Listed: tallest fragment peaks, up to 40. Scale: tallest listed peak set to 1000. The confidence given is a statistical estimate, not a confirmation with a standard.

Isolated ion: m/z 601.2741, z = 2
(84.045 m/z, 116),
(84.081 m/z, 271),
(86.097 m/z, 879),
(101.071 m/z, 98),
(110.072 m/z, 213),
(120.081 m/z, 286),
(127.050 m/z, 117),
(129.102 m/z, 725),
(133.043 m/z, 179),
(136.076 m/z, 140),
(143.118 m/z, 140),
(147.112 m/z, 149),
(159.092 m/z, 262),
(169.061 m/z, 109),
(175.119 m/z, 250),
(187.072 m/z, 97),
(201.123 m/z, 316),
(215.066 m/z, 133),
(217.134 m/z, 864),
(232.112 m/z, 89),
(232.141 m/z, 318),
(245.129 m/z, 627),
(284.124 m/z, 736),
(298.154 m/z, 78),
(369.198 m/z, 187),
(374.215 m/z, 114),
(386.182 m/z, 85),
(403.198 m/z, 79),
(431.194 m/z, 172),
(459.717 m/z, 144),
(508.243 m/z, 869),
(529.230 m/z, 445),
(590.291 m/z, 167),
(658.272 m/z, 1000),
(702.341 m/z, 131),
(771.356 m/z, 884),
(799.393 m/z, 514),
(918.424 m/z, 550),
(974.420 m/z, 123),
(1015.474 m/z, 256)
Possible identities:
1. [Formyl]-SAPFIEC[Carbamidomethyl]HGR - 65%
2. S[Formyl]APFIEC[Carbamidomethyl]HGR - 25%
Measured neutral mass: 1200.534 Da
Explained peaks (first sequence): 84.05 [immonium E-H2O], 86.10 [immonium L/I], 110.07 [immonium H], 120.08 [immonium F], 133.04 [immonium C(cam)], 169.06 [b2-H2O], 175.12 [y1], 187.07 [b2], 217.13 [int. PF-CO], 232.14 [y2], 245.13 [int. PF], 284.12 [b3], 369.20 [y3], 386.18 [y6^2], 403.20 [a4], 431.19 [b4], 459.72 [y7^2], 508.24 [y8^2], 529.23 [y4], 658.27 [y5], 771.36 [y6], 918.42 [y7], 1015.47 [y8]

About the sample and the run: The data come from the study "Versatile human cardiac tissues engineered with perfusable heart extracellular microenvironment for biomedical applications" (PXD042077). The sample was sourced from Sus scrofa domesticus. Conditions of this sample: material: decellularized heart extracellular matrix hydrogel. Enzyme: trypsin. How were the spectra acquired? On Q Exactive HF, using HCD.